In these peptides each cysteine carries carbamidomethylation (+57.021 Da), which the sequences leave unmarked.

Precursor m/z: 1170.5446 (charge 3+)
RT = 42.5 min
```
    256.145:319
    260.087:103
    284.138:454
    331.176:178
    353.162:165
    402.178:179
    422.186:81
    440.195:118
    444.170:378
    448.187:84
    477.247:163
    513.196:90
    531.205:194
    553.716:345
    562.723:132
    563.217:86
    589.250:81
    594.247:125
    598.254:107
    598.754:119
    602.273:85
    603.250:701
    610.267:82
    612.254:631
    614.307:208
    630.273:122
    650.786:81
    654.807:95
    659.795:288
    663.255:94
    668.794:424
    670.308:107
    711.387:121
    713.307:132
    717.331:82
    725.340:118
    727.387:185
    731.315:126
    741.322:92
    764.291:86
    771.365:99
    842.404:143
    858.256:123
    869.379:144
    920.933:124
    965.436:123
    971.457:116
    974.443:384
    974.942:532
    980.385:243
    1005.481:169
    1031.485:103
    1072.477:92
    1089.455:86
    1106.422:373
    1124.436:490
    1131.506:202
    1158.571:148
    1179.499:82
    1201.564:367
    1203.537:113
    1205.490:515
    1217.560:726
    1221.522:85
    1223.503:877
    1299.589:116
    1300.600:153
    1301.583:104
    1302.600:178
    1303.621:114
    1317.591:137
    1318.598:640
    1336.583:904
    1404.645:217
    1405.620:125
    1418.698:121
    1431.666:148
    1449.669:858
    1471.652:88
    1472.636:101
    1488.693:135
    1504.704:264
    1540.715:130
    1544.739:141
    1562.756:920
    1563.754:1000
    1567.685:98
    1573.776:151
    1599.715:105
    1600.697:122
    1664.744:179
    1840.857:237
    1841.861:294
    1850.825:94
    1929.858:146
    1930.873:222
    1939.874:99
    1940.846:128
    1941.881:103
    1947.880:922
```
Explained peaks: 477.247 y4 | 614.307 y5 +H | 727.387 y6 +L | 842.404 y7 +D | 1005.481 y8 +Y | 1217.560 y10 +PD | 1318.598 y11 +T | 1504.704 y13 +SV | 1664.744 y14 +C | 1850.825 y15 +W | 1947.880 y16 +P | 974.443 y16++ | 402.178 b3 +TYH | 663.255 b5 +TC | 764.291 b6 +T | 980.385 b8 +TD | 1124.436 b10 +GS | 562.723 b10++ | 1223.503 b11 +V | 612.254 b11++ | 1336.583 b12 +L | 668.794 b12++ | 1449.669 b13 +L | 725.340 b13++ | 1562.756 b14 +I | 331.176 y2-H2O | 1300.600 y11-H2O | 1301.583 y11-NH3 | 1929.858 y16-H2O | 1930.873 y16-NH3 | 965.436 y16-H2O++ | 1106.422 b10-H2O | 553.716 b10-H2O++ | 1205.490 b11-H2O | 603.250 b11-H2O++ | 1431.666 b13-H2O | 1544.739 b14-H2O | 256.145 int. PW-CO | 260.087 int. DGS | 284.138 int. PW | 444.170 int. PWC | 448.187 int. CSVT | 531.205 int. PWCS | 630.273 int. PWCSV | 731.315 int. PWCSVT | 741.322 int. PDYDLH | 974.942 y16++ M+1 | 1563.754 b14 M+1
Candidate: TYHTCTTDGSVLLIPWCSVTPDYDLHGAW[Oxidation]K
Estimated confidence: 75%
Also possible: something unlisted (25%)

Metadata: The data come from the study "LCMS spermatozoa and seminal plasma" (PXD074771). Sample from Equus caballus. Experimental condition: material: seminal plasma. Enzyme used for proteolysis: trypsin. Instrument = Q Exactive HF; fragmentation = HCD.